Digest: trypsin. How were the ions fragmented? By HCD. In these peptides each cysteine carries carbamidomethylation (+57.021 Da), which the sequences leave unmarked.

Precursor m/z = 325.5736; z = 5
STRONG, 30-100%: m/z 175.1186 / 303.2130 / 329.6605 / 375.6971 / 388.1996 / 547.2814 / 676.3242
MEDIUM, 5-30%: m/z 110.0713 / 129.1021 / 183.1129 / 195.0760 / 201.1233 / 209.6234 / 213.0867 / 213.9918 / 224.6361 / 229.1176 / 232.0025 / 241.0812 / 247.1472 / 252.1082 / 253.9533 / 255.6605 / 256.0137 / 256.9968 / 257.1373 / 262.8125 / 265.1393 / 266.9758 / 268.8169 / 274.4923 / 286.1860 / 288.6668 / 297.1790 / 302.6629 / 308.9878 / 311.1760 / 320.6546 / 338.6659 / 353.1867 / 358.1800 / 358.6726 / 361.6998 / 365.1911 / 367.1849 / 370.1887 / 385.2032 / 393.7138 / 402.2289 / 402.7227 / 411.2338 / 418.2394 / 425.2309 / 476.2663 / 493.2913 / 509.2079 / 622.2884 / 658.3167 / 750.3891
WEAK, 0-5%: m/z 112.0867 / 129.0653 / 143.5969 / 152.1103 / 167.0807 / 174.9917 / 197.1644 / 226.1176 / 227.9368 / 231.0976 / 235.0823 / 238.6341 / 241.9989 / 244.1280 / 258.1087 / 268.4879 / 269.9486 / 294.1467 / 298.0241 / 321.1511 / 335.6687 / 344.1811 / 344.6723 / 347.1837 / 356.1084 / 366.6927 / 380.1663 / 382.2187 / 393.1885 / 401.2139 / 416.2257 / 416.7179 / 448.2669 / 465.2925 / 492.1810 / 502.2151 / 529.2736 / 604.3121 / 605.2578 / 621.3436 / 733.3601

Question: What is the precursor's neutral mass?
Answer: It comes to 1622.832 Da, via (m/z − 1.00728) × 5.

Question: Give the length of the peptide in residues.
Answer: The peptide is 13 residues long.

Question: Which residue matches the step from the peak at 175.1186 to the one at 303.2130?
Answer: Gap 128.0944: lysine (K), residue mass 128.0950.

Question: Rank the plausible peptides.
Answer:
  KLNHQEVVEEDKR 99%

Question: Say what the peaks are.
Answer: immonium H at 110.0713, immonium R-NH3 at 112.0867, y2-NH3++ at 143.5969, y2++ at 152.1103, y1 at 175.1186, int(EV-CO) at 201.1233, y3++ at 209.6234, int(EV) at 229.1176, b4-NH3++ at 238.6341, int(DK) at 244.1280, b4++ at 247.1472, int(NH) at 252.1082, int(QE) at 258.1087, y4-H2O++ at 265.1393, y2-NH3 at 286.1860, b5-NH3++ at 302.6629, y2 at 303.2130, b5++ at 311.1760, y5-H2O++ at 329.6605, y5++ at 338.6659, int(LNH) at 365.1911, b6-H2O++ at 366.6927, b6-NH3++ at 367.1849, b6++ at 375.6971, int(NHQ) at 380.1663, y6++ at 388.1996, y3-NH3 at 401.2139, b7-H2O++ at 416.2257, b7-NH3++ at 416.7179, y3 at 418.2394, b7++ at 425.2309, a4 at 465.2925, b4 at 493.2913, int(EEDK) at 502.2151, int(NHQE) at 509.2079, y4-H2O at 529.2736, y4 at 547.2814, b5-NH3 at 604.3121, b5 at 621.3436, y5-H2O at 658.3167, y5 at 676.3242, b6-NH3 at 733.3601, b6 at 750.3891